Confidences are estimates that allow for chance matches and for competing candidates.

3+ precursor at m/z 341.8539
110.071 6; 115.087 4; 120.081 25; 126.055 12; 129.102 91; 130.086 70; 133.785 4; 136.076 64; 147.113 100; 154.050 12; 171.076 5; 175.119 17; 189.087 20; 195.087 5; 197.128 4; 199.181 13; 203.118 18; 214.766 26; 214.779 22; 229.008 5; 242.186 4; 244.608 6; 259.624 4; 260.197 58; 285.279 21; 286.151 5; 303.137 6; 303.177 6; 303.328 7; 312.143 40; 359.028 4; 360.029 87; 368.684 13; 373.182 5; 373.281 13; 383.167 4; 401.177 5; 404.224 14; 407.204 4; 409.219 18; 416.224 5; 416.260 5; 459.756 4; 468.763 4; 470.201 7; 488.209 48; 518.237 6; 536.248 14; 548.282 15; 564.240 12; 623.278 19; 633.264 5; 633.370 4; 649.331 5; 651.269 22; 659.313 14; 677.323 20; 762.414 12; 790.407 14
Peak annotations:
147.113 y1
260.197 y2
373.281 y3
468.763 y7²⁺
373.182 b3
488.209 b4
244.608 b4²⁺
651.269 b5
129.102 y1-H2O
130.086 y1-NH3
242.186 y2-H2O
459.756 y7-H2O²⁺
470.201 b4-H2O
633.264 b5-H2O
189.087 a2
623.278 a5
383.167 internal ERD-H2O
401.177 internal ERD
548.282 internal RDYL
564.240 internal ERDY
136.076 Y immonium
Top candidate: SERDYLLK
Posterior probability: 99%
Alternatives: none
PTMs: none
Matched intensity: 53%
Bond coverage: 6 of 7
Observed mass: 1022.540 Da
Order taken from the database: E2-R3

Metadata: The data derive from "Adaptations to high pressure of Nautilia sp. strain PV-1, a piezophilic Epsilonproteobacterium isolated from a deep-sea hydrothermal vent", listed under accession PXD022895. The sample originates from Nautilia sp. PV-1. Proteins were digested with trypsin. MS instrument: Q Exactive HF.